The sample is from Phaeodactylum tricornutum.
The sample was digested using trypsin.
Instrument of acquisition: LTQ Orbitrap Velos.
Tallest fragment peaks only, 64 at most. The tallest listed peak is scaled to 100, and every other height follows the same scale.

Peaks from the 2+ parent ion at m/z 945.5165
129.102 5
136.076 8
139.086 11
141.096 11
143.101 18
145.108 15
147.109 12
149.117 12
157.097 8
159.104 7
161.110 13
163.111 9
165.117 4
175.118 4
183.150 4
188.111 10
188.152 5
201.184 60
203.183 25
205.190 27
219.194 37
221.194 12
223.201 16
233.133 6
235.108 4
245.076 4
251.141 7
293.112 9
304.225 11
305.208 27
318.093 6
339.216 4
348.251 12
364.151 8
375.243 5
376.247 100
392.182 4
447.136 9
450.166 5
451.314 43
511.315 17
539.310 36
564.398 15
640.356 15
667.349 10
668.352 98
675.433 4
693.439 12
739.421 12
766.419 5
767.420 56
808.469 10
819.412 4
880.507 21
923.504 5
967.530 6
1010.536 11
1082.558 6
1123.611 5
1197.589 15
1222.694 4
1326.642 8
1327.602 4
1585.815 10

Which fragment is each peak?
136.076 = imm. Y; 245.076 = int DE; 293.112 = int YE; 318.093 = int SDD; 348.251 = a1; 376.247 = b1; 392.182 = int YEV; 447.136 = int SDDE; 451.314 = y1; 511.315 = a2; 539.310 = b2; 564.398 = y2; 640.356 = a3; 667.349 = y9-H2O 2+; 668.352 = b3; 675.433 = y3-H2O; 693.439 = y3; 739.421 = a4; 767.420 = b4; 808.469 = y4; 880.507 = b5; 923.504 = y5; 967.530 = b6; 1010.536 = y6; 1082.558 = b7; 1123.611 = y7; 1197.589 = b8; 1222.694 = y8; 1326.642 = b9

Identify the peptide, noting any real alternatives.
[iTRAQ8plex]-AYEVLSDDELK[iTRAQ8plex] (confidence 0.99)

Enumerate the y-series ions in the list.
y1, y2, y3, y4, y5, y6, y7 and y8.